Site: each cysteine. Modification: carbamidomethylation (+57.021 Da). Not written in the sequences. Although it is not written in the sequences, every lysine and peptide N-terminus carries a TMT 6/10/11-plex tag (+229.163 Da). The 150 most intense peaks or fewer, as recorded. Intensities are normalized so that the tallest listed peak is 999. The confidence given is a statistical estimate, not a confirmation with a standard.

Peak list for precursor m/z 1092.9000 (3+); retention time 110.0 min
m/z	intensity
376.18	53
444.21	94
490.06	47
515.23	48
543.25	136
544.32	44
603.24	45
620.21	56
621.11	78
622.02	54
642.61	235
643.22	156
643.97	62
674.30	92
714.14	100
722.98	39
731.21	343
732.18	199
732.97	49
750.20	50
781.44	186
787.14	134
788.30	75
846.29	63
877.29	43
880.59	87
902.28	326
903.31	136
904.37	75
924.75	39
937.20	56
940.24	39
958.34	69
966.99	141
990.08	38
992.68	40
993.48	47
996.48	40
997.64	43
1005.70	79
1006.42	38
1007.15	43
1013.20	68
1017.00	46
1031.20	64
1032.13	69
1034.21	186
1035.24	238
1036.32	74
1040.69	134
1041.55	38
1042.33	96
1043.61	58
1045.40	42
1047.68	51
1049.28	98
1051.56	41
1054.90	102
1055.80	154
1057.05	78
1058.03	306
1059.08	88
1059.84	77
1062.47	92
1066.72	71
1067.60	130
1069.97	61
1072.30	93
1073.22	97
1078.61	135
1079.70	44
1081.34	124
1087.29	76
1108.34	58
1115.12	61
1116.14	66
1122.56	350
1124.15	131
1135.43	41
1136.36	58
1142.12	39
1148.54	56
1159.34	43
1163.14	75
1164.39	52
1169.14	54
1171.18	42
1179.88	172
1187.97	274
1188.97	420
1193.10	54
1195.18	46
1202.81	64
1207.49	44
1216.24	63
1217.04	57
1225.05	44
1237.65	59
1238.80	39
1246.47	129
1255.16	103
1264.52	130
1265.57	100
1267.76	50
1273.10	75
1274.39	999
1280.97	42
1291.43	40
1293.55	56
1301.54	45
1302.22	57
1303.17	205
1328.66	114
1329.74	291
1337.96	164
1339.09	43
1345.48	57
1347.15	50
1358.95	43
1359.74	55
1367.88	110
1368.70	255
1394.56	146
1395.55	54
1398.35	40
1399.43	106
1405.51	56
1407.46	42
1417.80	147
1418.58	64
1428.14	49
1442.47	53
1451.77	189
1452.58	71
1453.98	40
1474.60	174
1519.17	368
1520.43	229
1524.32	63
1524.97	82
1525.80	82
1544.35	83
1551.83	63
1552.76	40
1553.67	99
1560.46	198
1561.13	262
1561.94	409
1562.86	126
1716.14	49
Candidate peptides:
  TLVMLDEQGEQLERIEEGMDQINK (99%)
Modified residues: only the fixed ones
Chemical formula: C133[13C]8H236N34[15N]2O48S2
Calculated monoisotopic mass: 3275.6783 Da
Cleavages seen: 16 of 23
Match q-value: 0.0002
From protein: Synaptosomal-associated protein 25 (Snap25, P60879)
Annotated peaks:
- 376.18: y1
- 444.21: b2
- 490.06: y2
- 515.23: a3
- 543.25: b3
- 544.32: b3 isotope
- 603.24: y3
- 674.30: b4
- 714.14: y4-NH3
- 731.21: y4
- 732.18: y4 isotope
- 781.44: y11++
- 787.14: b5
- 788.30: b5 isotope
- 846.29: y5
- 902.28: b6 or y13++
- 1034.21: y7
- 1058.03: b16++
- 1122.56: b17++
- 1159.34: b8
- 1187.97: y18++
- 1264.52: b20-H2O++
- 1274.39: y9-H2O
- 1328.66: b21-H2O++ or b10-NH3
- 1337.96: b21++
- 1345.48: b10
- 1367.88: y21++
- 1394.56: b22++
- 1405.51: y10
- 1561.94: y11
- 1562.86: y11 isotope

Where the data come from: Sampled organism(s): Mus musculus. The study asks how loss of sacsin, the protein mutated in the inherited cerebellar ataxia ARSACS, causes cellular deficits. Sacsin knockout and wild type human SH-SY5Y cells and mouse primary cortical neurons were profiled by proteome, phosphoproteome, kinome and surfaceome analyses. The single run here is a TMT-multiplexed primary neuron proteome search result that combines both genotypes. The digest was prepared with trypsin. Frag. method: CID. Low-resolution MS/MS; allow 0.5 m/z on fragment masses.